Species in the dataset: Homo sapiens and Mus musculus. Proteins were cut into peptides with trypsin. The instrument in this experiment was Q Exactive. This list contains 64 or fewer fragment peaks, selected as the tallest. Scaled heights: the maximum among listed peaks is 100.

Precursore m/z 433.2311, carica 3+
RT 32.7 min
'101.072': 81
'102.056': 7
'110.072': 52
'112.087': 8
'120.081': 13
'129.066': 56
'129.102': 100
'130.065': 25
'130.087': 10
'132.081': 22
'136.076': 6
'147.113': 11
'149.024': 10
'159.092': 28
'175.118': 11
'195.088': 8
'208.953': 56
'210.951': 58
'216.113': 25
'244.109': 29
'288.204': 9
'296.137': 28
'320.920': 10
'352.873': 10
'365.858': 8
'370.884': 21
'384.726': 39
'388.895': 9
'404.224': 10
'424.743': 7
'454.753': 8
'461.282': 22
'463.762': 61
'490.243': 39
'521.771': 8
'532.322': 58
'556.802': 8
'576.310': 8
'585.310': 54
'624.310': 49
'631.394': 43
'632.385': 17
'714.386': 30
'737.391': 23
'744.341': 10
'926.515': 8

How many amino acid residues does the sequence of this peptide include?
13 residues long.

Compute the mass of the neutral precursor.
Neutral mass: 1296.671 Da; formula: (m/z − 1.00728) × 3.

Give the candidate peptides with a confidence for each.
GAGWTGHVAGTRK
Match confidence: 99%
Also possible: none

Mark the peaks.
147.113  y1
461.282  y4
532.322  y5
631.394  y6
384.726  y7^2
926.515  y9
463.762  y9^2
556.802  y10^2
585.310  y11^2
129.066  b2
129.102  y1-18
130.087  y1-17
454.753  y9-18^2
576.310  y11-18^2
101.072  a2
195.088  int GH
216.113  int GW-28
244.109  int GW
296.137  int TGH
110.072  immonium H
112.087  immonium R-17
159.092  immonium W